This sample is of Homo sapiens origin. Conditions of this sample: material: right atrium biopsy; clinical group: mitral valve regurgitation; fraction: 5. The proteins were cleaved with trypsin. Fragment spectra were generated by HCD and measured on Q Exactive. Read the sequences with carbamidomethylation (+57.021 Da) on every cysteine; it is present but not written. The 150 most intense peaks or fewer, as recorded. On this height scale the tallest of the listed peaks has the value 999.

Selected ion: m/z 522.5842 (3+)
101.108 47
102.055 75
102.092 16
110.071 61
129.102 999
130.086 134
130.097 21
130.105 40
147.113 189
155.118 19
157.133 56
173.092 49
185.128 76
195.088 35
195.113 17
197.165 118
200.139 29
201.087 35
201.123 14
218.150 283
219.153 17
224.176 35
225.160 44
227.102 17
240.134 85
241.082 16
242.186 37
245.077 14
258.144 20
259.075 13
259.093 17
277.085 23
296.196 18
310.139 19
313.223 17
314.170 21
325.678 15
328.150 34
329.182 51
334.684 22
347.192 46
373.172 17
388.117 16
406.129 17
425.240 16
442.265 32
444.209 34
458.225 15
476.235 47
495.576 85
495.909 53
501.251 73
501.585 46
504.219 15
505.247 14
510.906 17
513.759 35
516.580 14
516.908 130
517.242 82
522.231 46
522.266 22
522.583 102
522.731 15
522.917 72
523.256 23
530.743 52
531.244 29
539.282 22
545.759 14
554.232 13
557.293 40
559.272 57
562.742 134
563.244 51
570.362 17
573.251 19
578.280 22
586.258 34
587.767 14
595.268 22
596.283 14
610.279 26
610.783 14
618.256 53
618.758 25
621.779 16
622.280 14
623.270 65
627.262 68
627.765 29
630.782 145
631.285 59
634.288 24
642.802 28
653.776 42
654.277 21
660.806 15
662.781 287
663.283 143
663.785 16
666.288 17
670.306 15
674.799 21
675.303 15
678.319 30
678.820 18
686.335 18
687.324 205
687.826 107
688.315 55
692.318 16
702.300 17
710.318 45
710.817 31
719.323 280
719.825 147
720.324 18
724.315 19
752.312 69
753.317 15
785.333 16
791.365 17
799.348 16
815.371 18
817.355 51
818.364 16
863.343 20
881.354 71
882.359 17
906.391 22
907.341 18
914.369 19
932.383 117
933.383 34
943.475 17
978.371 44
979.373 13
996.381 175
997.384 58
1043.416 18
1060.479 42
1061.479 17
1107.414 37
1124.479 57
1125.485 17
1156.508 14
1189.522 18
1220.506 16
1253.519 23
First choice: KLAEKDEEM(ox)EQ(deam)AK
Confidence: 99%
Elemental formula: C64H108N16O27S
Precursor mass error: +1.1 ppm
Explained intensity: 83%
Cleavages seen: 12 of 12
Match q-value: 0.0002
Stretches of unproven order: none
Ions assigned: a1 at 101.108 | immonium E at 102.055 | y1-H2O at 129.102 | y1-NH3 at 130.086 | y1-H2O iso1 at 130.105 | y1 at 147.113 | int LA-CO at 157.133 | int AE-CO at 173.092 | int LA at 185.128 | y2-H2O at 200.139 | int AE at 201.087 | y2-NH3 at 201.123 | y2 at 218.150 | y2 iso1 at 219.153 | b2-H2O at 224.176 | b2-NH3 at 225.160 | int EK-H2O at 240.134 | int EE-H2O at 241.082 | b2 at 242.186 | int DE at 245.077 | int EK at 258.144 | int EM(ox)-H2O at 259.075 | int EE at 259.093 | int EM(ox) at 277.085 | b3-NH3 at 296.196 | b3 at 313.223 | int LAE at 314.170 | y3-H2O at 329.182 | b6-NH3++ at 334.684 | y3 at 347.192 | int EKD at 373.172 | int EEM(ox)-H2O at 388.117 | int EEM(ox) at 406.129 | b4-NH3 at 425.240 | b4 at 442.265 | int AEKD at 444.209 | y4-H2O at 458.225 | y4 at 476.235 | p-CH4SO+++ at 501.251 | p-CH4SO+++ iso1 at 501.585 | p-H2O+++ at 516.580 | p-NH3+++ at 516.908 | p-NH3+++ iso1 at 517.242 | p+++ at 522.583 | p+++ iso1 at 522.917 | p+++ iso2 at 523.256 | y9-CH4SO++ at 530.743 | y9-CH4SO++ iso1 at 531.244 | b9++ at 545.759 | y9-NH3++ at 554.232 | y5-CH4SO at 559.272 | y9++ at 562.742 | y9++ iso1 at 563.244 | b5 at 570.362 | y10-CH4SO++ at 595.268 | b10++ at 610.279 | b10++ iso1 at 610.783 | y10-H2O++ at 618.256 | y10-H2O++ iso1 at 618.758 | y5 at 623.270 | y10++ at 627.262 | y10++ iso1 at 627.765 | y11-CH4SO++ at 630.782 | y11-CH4SO++ iso1 at 631.285 | y11-H2O++ at 653.776 | y11-H2O++ iso1 at 654.277 | y11++ at 662.781 | y11++ iso1 at 663.283 | y11++ iso2 at 663.785 | b11-NH3++ at 666.288 | b11++ at 674.799 | b11++ iso1 at 675.303 | y12-CH4SO++ at 687.324 | y12-CH4SO++ iso1 at 687.826 | y6-CH4SO at 688.315 | b12++ at 710.318 | b12++ iso1 at 710.817 | y12++ at 719.323 | y12++ iso1 at 719.825 | y12++ iso2 at 720.324 | y6 at 752.312 | y6 iso1 at 753.317 | y7-CH4SO at 817.355 | y7-CH4SO iso1 at 818.364 | y7-H2O at 863.343 | y7 at 881.354 | y7 iso1 at 882.359 | y8-CH4SO at 932.383 | y8-CH4SO iso1 at 933.383 | b8 at 943.475 | y8-H2O at 978.371 | y8-H2O iso1 at 979.373 | y8 at 996.381 | y8 iso1 at 997.384 | y9-CH4SO at 1060.479 | y9-CH4SO iso1 at 1061.479 | y9 at 1124.479 | y9 iso1 at 1125.485 | y10-CH4SO at 1189.522 | y10 at 1253.519